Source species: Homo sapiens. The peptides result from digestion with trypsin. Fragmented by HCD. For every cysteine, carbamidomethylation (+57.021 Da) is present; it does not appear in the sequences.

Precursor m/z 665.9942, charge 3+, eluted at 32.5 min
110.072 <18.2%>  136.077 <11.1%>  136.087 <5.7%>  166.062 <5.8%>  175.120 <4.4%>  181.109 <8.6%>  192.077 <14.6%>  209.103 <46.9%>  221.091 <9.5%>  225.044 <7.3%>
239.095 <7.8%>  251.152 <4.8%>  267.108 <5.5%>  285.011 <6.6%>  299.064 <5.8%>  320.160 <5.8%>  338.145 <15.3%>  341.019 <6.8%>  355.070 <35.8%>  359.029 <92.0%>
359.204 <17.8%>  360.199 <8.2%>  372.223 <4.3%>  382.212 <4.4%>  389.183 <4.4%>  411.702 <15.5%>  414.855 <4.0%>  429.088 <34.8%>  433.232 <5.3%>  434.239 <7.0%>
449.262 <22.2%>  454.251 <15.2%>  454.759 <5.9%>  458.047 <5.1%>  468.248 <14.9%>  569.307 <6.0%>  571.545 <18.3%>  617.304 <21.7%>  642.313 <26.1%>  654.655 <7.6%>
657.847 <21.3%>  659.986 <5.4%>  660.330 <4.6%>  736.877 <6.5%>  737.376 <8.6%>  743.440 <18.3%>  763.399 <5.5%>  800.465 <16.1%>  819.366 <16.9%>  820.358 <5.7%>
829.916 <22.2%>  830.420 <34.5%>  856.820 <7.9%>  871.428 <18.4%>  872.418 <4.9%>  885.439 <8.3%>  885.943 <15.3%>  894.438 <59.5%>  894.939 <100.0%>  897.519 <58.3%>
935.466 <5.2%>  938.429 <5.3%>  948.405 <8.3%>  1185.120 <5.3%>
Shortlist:
1) AHEWARAIIESDQEQGR (prob. 0.99)
Modified residues: none
Elemental formula: C84H130N28O29
Theoretical neutral mass: 1994.9559 Da
Error: +2.5 ppm
Species: Homo sapiens
Observed mass: 1994.961 Da
Order not shown by the fragments: A5-A7, S11-D12, Q13-E14, Q15-G16
Fragment assignments: 894.939 = y15 2+ isotope, 894.438 = y15 2+, 209.103 = b2, 830.420 = y14 2+ isotope, 642.313 = y16 3+, 829.916 = y14 2+, 617.304 = y5, 110.072 = H immonium, 819.366 = y7, 411.702 = b7 2+, 338.145 = b3, 885.943 = y15-H2O 2+ isotope, 468.248 = b8 2+, 737.376 = y13 2+ isotope, 181.109 = a2, 885.439 = y15-H2O 2+, 948.405 = y8, 360.199 = y3, 736.877 = y13 2+, 659.986 = prec-H2O 3+, 935.466 = b8, 175.120 = y1